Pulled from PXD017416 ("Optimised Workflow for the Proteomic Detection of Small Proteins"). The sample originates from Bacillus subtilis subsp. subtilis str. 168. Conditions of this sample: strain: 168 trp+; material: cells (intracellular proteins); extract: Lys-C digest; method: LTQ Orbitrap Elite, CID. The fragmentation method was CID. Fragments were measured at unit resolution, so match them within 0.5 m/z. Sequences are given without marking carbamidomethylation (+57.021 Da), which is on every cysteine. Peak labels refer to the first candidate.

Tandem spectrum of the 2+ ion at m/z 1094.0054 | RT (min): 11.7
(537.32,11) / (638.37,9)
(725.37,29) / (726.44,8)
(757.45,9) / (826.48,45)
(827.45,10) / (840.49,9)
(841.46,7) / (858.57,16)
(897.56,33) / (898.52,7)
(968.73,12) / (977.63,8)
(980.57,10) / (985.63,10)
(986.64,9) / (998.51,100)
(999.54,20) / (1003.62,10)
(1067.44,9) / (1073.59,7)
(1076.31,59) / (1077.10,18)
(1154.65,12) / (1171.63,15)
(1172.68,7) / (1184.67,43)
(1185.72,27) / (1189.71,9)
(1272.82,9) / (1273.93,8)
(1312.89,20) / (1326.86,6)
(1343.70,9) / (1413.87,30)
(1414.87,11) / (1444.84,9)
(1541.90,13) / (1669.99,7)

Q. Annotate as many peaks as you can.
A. 537.32 = y5; 638.37 = y6 +T; 725.37 = y7 +S; 826.48 = y8 +T; 897.56 = y9 +A; 998.51 = y10 +T; 1184.67 = y12 +SV; 1312.89 = y13 +Q; 1413.87 = y14 +T; 1541.90 = y15 +Q; 1669.99 = y16 +Q; 1003.62 = b9; 1189.71 = b11 +SV; 980.57 = y10-H2O; 977.63 = y19-H2O++; 757.45 = b7-NH3; 858.57 = b8-NH3; 985.63 = b9-H2O; 1073.59 = b10-NH3; 1171.63 = b11-H2O; 1343.70 = b13-H2O; 1444.84 = b14-H2O; 726.44 = y7 isotope; 827.45 = y8 isotope; 898.52 = y9 isotope; 999.54 = y10 isotope; 1185.72 = y12 isotope; 1414.87 = y14 isotope

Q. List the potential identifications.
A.
- QSSSQQQTQSVTATSTSSESK [near certain]

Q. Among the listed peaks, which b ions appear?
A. b9 and b11.

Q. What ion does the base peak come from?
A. m/z 998.51 represents y10, namely the last 10 residues (TATSTSSESK), charge 1+.